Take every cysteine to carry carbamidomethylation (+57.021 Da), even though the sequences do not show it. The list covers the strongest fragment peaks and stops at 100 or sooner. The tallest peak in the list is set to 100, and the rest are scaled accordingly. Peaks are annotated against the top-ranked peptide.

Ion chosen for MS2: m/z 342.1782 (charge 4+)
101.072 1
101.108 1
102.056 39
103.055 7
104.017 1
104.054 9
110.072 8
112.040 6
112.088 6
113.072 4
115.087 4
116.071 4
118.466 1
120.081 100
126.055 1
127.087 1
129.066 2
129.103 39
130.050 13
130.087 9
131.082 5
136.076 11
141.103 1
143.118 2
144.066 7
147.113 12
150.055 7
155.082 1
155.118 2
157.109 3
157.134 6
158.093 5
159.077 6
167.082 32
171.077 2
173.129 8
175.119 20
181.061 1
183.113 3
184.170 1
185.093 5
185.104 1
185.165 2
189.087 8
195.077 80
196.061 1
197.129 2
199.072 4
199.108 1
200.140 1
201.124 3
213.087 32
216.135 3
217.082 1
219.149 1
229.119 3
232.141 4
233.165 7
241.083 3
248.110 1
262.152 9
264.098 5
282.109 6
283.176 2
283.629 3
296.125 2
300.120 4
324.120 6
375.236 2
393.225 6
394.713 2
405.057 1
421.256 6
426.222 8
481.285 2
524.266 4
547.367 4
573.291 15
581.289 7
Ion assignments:
y1 +R	175.119
y2 +G	232.141
y3++ +H	185.104
y4 +G	426.222
y5 +F	573.291
y7++ +SK	394.713
y1-H2O	157.109
y1-NH3	158.093
a2	233.165
immonium K	101.108
immonium H	110.072
immonium R-NH3	112.088
immonium F	120.081
Best candidate: FIDTTSKFGHGR
Match probability: 99%
Elemental formula: C61H92N18O18; Theoretical neutral mass: 1364.6837 Da; Precursor error: -0.0 ppm; Intensity explained: 28%; Backbone bonds with an ion: 6 of 11; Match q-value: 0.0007; Precursor neutral mass: 1364.684 Da; Order taken from the database: F1-T5, S6-K7

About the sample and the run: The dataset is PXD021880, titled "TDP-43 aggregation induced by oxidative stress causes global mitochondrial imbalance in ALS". Organism: Mus musculus. Digestion of the proteins employed trypsin. Instrument used: Q Exactive HF. Peaks come from MaxQuant's processed lists, in which most multiply charged fragments are given as 1+.